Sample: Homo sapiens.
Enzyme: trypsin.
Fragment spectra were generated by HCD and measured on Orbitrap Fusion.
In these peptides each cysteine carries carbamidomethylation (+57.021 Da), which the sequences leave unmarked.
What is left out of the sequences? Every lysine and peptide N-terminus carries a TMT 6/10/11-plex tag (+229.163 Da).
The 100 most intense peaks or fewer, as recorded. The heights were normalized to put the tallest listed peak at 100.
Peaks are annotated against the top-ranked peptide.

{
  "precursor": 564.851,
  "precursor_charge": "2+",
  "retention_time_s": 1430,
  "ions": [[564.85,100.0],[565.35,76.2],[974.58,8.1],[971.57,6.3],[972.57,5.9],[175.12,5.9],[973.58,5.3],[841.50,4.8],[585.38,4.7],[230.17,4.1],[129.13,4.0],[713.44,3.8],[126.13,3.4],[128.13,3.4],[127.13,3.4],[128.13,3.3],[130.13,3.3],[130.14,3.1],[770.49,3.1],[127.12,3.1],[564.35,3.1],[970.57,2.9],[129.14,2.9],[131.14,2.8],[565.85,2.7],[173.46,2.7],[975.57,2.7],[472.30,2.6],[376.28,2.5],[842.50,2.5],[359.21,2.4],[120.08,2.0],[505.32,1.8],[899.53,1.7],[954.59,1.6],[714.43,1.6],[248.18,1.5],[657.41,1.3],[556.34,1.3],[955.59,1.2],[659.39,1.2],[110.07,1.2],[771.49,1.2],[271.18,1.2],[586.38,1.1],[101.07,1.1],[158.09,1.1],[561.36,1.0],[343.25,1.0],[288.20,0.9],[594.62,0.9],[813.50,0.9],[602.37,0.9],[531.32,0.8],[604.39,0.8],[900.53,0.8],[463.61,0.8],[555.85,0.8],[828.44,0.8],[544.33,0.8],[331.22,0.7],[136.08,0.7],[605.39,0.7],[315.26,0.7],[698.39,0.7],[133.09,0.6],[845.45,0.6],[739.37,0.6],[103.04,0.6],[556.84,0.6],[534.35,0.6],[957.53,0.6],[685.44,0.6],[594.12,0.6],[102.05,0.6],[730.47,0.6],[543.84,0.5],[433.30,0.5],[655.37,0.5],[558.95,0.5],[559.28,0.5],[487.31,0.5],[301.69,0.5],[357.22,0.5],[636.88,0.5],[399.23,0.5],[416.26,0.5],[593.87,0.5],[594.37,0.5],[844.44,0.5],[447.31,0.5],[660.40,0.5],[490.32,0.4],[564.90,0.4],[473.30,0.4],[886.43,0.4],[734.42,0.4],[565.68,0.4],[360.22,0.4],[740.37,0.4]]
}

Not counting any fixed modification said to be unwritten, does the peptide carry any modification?
The answer is no.

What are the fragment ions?
175.12 -> y1 | 288.20 -> y2 | 416.26 -> y3 | 544.33 -> y4 | 657.41 -> y5 | 770.49 -> y6 | 359.21 -> b1 | 472.30 -> b2 | 585.38 -> b3 | 713.44 -> b4 | 841.50 -> b5 | 954.59 -> b6 | 158.09 -> y1-NH3 | 271.18 -> y2-NH3 | 399.23 -> y3-NH3 | 331.22 -> a1 | 685.44 -> a4 | 813.50 -> a5 | 555.85 -> prec-H2O^2+ | 556.34 -> prec-NH3^2+ | 564.85 -> prec^2+ | 101.07 -> imm Q | 102.05 -> imm E | 230.17 -> whole tag | 126.13 -> tag reporter | 127.12 -> tag reporter | 127.13 -> tag reporter | 128.13 -> tag reporter | 128.13 -> tag reporter | 129.13 -> tag reporter | 129.14 -> tag reporter | 130.13 -> tag reporter | 130.14 -> tag reporter | 131.14 -> tag reporter | 360.22 -> b1 isotope | 473.30 -> b2 isotope | 556.84 -> prec-NH3^2+ isotope | 565.35 -> prec^2+ isotope | 565.85 -> prec^2+ 2nd isotope | 586.38 -> b3 isotope | 771.49 -> y6 isotope | 842.50 -> b5 isotope | 955.59 -> b6 isotope

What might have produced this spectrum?
ELLQQLR
How sure: 0.99
Looks chimeric with: HSMLFIEASAK, 3+, precursor 564.66. Ions: 376.28 -> y1 | 447.31 -> y2 | 534.35 -> y3 | 605.39 -> y4 | 698.39 -> b4 | 734.42 -> y5